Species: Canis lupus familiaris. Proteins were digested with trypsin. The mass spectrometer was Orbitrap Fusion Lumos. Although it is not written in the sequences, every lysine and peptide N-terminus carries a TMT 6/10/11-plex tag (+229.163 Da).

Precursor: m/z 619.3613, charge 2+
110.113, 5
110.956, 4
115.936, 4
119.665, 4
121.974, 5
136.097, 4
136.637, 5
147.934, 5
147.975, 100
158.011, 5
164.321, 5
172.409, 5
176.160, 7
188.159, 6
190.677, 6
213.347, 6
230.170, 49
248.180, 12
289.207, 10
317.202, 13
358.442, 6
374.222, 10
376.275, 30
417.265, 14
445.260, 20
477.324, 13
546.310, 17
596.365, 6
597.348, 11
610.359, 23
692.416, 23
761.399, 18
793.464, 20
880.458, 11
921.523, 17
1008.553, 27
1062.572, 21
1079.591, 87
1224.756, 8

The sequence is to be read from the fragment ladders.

The precursor ion (m/z 619.3613, charge 2+) has a neutral mass of 1236.708 Da.

We read the y series from the C-terminus, starting from water plus a proton (19.018):
y1 376.275: +357.257 = K(+229.16)
y2 477.324: +101.049 = T
y4 692.416: +215.092 = a gap that may be N + T, or Q + S (this step gives no order)
y5 793.464: +101.048 = T
y 921.523: +128.059 = a gap that may be Q, or A + G (this step gives no order)
End of the y ladder to MH+: 316.19 = S with the terminal +229.16

Beginning at a proton (1.007), read the b ions from the N-terminus:
b1 317.202: +316.195 = S with the terminal +229.16
b2 374.222: +57.020 = G
b3 445.260: +71.038 = A
b4 546.310: +101.050 = T
b6 761.399: +215.089 = a gap that may be N + T, or Q + S (this step gives no order)
Difference between MH+ less water and the last b ion: 458.31 = a gap that may be K(+229.16) + T (this step gives no order)

What the steps support is SGAT[215.089]TK; they leave the rest open.

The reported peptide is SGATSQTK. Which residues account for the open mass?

- SQ: calculated 215.091, observed 215.089
The whole peptide comes to 1236.708 Da, against 1236.708 measured.

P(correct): 99%
Fragment matches: 230.170 = cleaved tag | 376.275 = y1+ | 610.359 = parent-H2O++ | 692.416 = y4+ | 445.260 = b3+ | 793.464 = y5+ | 761.399 = b6+ | 921.523 = y7+ | 546.310 = b4+ | 417.265 = a3+ | 477.324 = y2+ | 317.202 = b1+ | 289.207 = a1+ | 374.222 = b2+